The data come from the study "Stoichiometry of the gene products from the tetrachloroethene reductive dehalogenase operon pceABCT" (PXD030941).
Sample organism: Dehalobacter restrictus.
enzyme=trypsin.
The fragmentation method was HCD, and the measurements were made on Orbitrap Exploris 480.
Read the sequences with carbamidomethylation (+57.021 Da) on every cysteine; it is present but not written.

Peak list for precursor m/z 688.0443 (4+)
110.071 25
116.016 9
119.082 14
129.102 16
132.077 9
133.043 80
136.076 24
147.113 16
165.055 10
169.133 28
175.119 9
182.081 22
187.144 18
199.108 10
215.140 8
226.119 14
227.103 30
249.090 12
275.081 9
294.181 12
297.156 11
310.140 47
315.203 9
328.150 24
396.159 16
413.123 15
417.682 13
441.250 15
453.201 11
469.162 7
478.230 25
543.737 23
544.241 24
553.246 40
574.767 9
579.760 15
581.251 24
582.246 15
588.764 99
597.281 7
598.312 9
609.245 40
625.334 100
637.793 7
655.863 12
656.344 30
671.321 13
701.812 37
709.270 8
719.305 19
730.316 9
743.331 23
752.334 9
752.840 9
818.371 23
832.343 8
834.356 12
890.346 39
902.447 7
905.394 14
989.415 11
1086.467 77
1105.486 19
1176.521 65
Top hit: NCGHIHVGTEAPETCPVCDHPQAY
Confidence: almost certain, 99%
Theoretical neutral mass: 2748.1479 Da | Precursor mass error: +0.1 ppm | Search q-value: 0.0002 | Species: Dehalobacter restrictus | Stretches of unproven order: N1-C2, G3-H4, G8-E10, P12-E13, D19-H20, P21-A23
Explained peaks: 182.081 [y1] | 478.230 [y4] | 730.316 [y6] | 890.346 [y7] | 989.415 [y8] | 1086.467 [y9] | 543.737 [y9²⁺] | 275.081 [b2] | 469.162 [b4] | 582.246 [b5] | 719.305 [b6] | 818.371 [b7] | 1105.486 [b10] | 553.246 [b10²⁺] | 1176.521 [b11] | 588.764 [b11²⁺] | 701.812 [b13²⁺] | 752.334 [b14²⁺] | 544.241 [b10-H2O²⁺] | 579.760 [b11-H2O²⁺] | 743.331 [b14-H2O²⁺] | 199.108 [int(PE-CO)] | 226.119 [int(PQ)] | 227.103 [int(PE)] | 297.156 [int(PQA)] | 310.140 [int(PET-H2O)] | 328.150 [int(PET)] | 413.123 [int(CDH)] | 609.245 [int(PVCDH)] | 110.071 [H immonium] | 133.043 [C(cam) immonium] | 136.076 [Y immonium] | 752.840 [b14²⁺ M+1]